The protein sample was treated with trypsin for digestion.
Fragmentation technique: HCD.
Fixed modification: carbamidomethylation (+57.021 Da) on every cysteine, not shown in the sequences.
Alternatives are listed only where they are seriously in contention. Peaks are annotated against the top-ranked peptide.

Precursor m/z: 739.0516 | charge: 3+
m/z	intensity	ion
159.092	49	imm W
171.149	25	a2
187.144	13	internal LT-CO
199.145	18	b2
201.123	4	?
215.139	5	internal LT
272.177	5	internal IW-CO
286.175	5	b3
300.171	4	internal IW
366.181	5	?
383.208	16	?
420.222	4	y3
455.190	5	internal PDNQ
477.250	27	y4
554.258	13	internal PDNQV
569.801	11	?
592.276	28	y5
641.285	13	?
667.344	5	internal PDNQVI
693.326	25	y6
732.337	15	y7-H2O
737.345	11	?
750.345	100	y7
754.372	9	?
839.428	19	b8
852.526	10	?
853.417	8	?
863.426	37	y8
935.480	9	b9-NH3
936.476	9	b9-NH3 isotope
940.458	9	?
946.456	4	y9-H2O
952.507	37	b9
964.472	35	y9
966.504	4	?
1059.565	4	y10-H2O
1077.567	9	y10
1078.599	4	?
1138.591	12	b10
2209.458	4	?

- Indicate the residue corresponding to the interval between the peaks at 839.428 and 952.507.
  The two peaks differ by 113.079; this matches leucine or isoleucine (L/I), residue mass 113.084.

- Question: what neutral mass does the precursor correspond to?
  2214.133 Da, i.e. (m/z − 1.00728) × 3.

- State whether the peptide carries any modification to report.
  Yes. Modification list: deamidation on N16.

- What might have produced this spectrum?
  VVSPDNQVIWLTIGTN[Deamidated]GCLK [0.99]

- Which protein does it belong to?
  Teneurin-3 (TENM3, Q9P273), residues 1577 to 1596.